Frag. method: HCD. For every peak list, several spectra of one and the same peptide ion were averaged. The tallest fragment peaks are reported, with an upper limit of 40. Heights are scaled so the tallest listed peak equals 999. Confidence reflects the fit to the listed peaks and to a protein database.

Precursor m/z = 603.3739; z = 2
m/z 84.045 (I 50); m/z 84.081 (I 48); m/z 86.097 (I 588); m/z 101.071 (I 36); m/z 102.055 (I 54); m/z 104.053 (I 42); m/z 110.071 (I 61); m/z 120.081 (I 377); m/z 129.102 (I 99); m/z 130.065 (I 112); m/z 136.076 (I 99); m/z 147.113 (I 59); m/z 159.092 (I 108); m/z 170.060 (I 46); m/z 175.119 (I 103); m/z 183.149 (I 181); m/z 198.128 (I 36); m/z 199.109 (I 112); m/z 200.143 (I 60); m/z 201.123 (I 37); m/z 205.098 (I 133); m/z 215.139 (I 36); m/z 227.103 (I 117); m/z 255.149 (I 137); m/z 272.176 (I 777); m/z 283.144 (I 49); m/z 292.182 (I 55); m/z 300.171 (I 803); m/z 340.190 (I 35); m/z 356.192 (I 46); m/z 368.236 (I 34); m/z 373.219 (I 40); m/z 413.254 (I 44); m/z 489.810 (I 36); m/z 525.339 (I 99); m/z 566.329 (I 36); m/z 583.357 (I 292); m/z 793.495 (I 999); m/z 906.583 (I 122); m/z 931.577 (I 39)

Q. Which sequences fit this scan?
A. WLIPIPLPTR
ID confidence: near certain, 99%
Competing matches: none in contention

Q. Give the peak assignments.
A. 793.50 y7, 300.17 b2, 272.18 a2, 86.10 L/I immonium, 583.36 y5, 906.58 y8, 199.11 PT internal, 159.09 W immonium, 175.12 y1, 292.18 y5 2+, 356.19 y3-NH3, 413.25 b3, 373.22 y3, 566.33 y5-NH3

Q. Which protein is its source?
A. Putative NAD(P)-binding protein YbjT (ybjT, P75822), residues 231 to 240.